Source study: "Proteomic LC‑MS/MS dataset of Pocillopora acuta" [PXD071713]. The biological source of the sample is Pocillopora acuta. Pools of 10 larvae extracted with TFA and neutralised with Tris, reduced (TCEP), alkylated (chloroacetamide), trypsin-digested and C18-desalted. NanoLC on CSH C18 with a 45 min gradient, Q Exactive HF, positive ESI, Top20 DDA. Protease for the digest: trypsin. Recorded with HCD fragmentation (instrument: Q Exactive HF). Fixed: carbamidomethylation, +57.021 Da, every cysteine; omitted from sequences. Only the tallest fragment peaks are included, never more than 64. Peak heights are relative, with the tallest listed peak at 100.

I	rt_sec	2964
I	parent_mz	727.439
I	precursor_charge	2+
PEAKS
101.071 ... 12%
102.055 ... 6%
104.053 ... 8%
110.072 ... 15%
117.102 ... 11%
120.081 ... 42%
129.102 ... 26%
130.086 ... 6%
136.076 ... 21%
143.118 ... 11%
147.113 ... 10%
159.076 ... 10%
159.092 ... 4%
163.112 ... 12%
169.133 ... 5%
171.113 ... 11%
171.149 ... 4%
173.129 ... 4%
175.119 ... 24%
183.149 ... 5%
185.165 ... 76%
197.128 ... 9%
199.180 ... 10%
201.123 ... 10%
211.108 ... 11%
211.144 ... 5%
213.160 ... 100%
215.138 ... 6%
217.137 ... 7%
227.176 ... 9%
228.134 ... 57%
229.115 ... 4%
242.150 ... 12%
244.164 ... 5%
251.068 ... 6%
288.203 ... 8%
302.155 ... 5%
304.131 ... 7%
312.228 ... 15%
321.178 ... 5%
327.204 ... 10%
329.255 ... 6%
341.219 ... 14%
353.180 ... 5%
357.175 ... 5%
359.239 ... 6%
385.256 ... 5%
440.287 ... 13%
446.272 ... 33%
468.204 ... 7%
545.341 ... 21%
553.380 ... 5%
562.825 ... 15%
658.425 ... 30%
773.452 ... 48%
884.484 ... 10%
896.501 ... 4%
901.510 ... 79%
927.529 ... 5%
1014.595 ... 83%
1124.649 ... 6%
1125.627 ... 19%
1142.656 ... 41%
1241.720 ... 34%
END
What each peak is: 175.12 (y1+), 288.20 (y2+), 359.24 (y3+), 446.27 (y4+), 545.34 (y5+), 658.43 (y6+), 773.45 (y7+), 901.51 (y8+), 1014.60 (y9+), 1142.66 (y10+), 1241.72 (y11+), 213.16 (b2+), 312.23 (b3+), 440.29 (b4+), 884.48 (y8-NH3+), 1124.65 (y10-H2O+), 1125.63 (y10-NH3+), 562.83 (y10-H2O++), 185.17 (a2+), 159.08 (int(SA)), 228.13 (int(VQ)), 242.15 (int(QL)), 327.20 (int(VVQ)), 341.22 (int(VQL)), 357.18 (int(LQD)), 101.07 (immonium Q)
Candidate peptides:
#1 LVVQLQDLVSALR: very high, 99%
Explained intensity: 70%
Neutral mass: 1452.863 Da
Order not shown by the fragments: L1-V2